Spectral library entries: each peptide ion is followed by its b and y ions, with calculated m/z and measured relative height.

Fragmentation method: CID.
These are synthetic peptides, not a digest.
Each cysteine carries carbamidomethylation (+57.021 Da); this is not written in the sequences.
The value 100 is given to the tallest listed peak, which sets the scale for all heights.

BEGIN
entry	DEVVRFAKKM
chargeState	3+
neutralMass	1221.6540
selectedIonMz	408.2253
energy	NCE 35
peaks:
150.058 7 y1, 239.146 2 y4++, 245.077 25 b2, 278.153 5 y2, 300.161 3 b5++, 312.681 2 y5++,
344.145 7 b3, 373.695 3 b6++, 390.731 32 y6++, 440.265 48 y7++, 443.214 2 b4, 473.261 4 b8++,
477.285 3 y4, 489.799 100 y8++, 537.309 28 b9++, 554.321 17 y9++, 624.354 2 y5, 945.515 1 b8
END

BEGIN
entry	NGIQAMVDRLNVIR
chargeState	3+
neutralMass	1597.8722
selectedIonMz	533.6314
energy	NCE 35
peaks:
172.072 2 b2, 285.156 15 b3, 385.753 2 y6++, 387.271 1 y3, 413.214 2 b4, 443.267 6 y7++,
484.251 3 b5, 493.248 6 b9++, 501.314 3 y4, 558.321 9 y9++, 593.840 35 y10++, 657.869 100 y11++,
714.360 12 b7, 742.922 7 y13++
END

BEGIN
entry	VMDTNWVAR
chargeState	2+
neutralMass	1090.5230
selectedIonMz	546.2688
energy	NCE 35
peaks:
175.119 3 y1, 231.116 14 b2, 246.156 10 y2, 345.224 12 y3, 346.143 9 b3, 431.214 2 y7++,
447.191 5 b4, 496.735 10 y8++, 531.304 13 y4, 561.234 4 b5, 645.347 10 y5, 746.394 14 y6,
747.313 9 b6, 846.381 8 b7, 861.421 100 y7, 917.419 3 b8, 992.462 5 y8
END

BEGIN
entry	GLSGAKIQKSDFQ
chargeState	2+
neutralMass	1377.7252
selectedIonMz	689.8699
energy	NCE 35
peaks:
258.145 16 b3, 294.145 8 y2, 314.195 2 b7++, 315.166 4 b4, 386.203 14 b5, 433.224 6 y7++,
442.272 4 b9++, 485.788 16 b10++, 496.204 10 y4, 497.272 14 y8++, 514.298 14 b6, 532.790 16 y9++,
543.301 53 b11++, 561.301 35 y10++, 604.817 63 y11++, 616.835 100 b12++, 624.299 37 y5, 627.382 73 b7,
661.359 24 y12++, 752.357 16 y6, 755.441 35 b8, 865.441 29 y7, 883.536 31 b9, 970.568 8 b10,
993.536 18 y8, 1064.573 6 y9, 1085.595 31 b11, 1121.595 8 y10, 1208.627 4 y11, 1232.663 22 b12
END